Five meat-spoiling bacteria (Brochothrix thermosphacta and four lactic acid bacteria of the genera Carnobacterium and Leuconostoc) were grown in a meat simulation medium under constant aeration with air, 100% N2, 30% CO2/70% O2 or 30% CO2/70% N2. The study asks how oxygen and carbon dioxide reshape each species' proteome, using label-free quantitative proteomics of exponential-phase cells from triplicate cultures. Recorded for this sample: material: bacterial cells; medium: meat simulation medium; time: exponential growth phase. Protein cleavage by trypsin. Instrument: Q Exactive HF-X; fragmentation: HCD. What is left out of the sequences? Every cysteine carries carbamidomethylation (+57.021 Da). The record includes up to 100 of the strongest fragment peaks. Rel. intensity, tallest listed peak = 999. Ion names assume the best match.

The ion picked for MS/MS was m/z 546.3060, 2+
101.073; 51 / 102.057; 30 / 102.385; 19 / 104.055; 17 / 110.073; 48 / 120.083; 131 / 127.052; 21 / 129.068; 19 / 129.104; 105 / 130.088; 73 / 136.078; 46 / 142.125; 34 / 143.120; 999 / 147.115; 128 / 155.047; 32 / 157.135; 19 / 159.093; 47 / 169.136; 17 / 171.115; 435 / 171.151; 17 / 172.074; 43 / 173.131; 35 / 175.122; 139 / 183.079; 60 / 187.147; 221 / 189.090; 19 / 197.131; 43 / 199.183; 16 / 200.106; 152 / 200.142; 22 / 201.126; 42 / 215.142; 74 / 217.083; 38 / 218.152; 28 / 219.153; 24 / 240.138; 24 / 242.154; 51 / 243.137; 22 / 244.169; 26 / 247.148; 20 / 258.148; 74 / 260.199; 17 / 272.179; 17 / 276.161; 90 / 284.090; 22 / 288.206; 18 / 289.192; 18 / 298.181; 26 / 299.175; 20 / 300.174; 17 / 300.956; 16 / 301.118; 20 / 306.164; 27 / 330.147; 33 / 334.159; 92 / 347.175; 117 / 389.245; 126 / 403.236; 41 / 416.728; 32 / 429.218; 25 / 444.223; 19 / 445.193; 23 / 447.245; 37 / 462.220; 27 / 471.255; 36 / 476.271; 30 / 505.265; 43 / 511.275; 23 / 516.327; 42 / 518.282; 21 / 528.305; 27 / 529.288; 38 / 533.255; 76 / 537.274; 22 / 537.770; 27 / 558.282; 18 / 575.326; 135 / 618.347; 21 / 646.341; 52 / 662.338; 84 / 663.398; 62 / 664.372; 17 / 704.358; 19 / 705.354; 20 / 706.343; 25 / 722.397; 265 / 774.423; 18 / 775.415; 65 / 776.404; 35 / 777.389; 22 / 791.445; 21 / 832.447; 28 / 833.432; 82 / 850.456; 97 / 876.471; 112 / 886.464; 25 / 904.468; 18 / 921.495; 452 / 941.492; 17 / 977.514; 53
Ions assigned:
m/z 101.073: imm Q
m/z 102.057: imm E
m/z 120.083: imm F
m/z 129.104: y1-H2O
m/z 130.088: y1-NH3
m/z 143.120: a2
m/z 147.115: y1
m/z 159.093: imm W
m/z 171.115: b2
m/z 200.106: internal AQ
m/z 215.142: internal IE-CO
m/z 242.154: b3
m/z 243.137: internal IE
m/z 258.148: y2-H2O
m/z 272.179: internal WI-CO
m/z 276.161: y2
m/z 299.175: internal VAQ
m/z 300.174: internal WI
m/z 306.164: internal FW-CO
m/z 334.159: internal FW
m/z 347.175: internal AQF
m/z 389.245: y3
m/z 416.728: y6-H2O^2+
m/z 429.218: internal WIE
m/z 447.245: internal FWI
m/z 462.220: internal QFW
m/z 533.255: internal AQFW
m/z 575.326: y4
m/z 722.397: y5
m/z 832.447: y6-H2O
m/z 833.432: y6-NH3
m/z 850.456: y6
m/z 904.468: y7-NH3
m/z 921.495: y7
First choice: AVAQFWIEK 0.99
PTMs: none; Precursor error: +14.9 ppm; Explained intensity: 64%; Protein match: VOC family protein (CKN69_04800, A0A5F0MG81); Residues: 17-25; Species: Carnobacterium divergens; Neutral mass: 1090.597 Da